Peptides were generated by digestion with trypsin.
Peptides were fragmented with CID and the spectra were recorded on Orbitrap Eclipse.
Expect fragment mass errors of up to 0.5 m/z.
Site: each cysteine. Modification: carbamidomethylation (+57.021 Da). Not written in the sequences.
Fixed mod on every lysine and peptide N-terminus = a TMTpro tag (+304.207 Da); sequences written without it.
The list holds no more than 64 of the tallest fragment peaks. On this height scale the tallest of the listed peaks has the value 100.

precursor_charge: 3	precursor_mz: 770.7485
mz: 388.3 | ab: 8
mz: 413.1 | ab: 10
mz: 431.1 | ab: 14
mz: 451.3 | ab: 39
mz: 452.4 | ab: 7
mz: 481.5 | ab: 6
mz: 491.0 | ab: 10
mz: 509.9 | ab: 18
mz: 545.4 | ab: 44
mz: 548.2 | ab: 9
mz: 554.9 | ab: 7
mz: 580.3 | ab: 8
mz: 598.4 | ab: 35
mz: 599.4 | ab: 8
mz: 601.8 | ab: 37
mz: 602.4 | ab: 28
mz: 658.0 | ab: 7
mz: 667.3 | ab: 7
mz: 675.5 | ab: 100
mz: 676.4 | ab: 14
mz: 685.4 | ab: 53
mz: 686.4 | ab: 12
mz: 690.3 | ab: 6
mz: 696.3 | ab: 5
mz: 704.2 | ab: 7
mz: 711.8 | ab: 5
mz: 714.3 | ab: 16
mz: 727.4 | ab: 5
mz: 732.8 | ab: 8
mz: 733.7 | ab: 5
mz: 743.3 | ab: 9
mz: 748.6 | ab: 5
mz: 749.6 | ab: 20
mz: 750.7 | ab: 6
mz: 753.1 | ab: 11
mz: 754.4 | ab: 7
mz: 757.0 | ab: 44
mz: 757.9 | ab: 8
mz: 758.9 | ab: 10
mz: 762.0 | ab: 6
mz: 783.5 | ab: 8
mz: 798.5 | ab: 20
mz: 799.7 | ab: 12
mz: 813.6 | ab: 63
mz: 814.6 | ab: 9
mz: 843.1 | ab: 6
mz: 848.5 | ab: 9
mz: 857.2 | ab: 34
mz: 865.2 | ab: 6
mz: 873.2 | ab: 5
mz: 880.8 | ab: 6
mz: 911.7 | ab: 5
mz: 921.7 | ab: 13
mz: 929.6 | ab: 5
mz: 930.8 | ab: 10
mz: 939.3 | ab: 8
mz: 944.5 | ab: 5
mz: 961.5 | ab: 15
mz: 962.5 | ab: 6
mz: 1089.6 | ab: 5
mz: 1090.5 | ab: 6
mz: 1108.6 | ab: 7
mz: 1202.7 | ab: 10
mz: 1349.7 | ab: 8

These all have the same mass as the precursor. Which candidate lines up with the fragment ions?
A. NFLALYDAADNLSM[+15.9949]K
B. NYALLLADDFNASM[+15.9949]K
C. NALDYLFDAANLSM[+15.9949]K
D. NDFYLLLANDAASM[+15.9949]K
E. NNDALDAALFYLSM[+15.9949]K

Answer: E

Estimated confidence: secure
Annotated peaks:
m/z 451.3: y1
m/z 452.4: y1 13C
m/z 481.5: y5++
m/z 509.9: b7++
m/z 545.4: b8++
m/z 554.9: y6++
m/z 580.3: y2-H2O
m/z 598.4: y2
m/z 599.4: y2 13C
m/z 601.8: b9++
m/z 675.5: b10++
m/z 685.4: y3
m/z 686.4: y3 13C
m/z 757.0: b11++
m/z 798.5: y4
m/z 799.7: y4 13C
m/z 813.6: b12++
m/z 857.2: b13++
m/z 921.7: b14-H2O++
m/z 930.8: b14++
m/z 944.5: y5-NH3
m/z 961.5: y5
m/z 962.5: y5 13C
m/z 1089.6: b8
m/z 1090.5: y6-H2O
m/z 1108.6: y6
m/z 1202.7: b9
m/z 1349.7: b10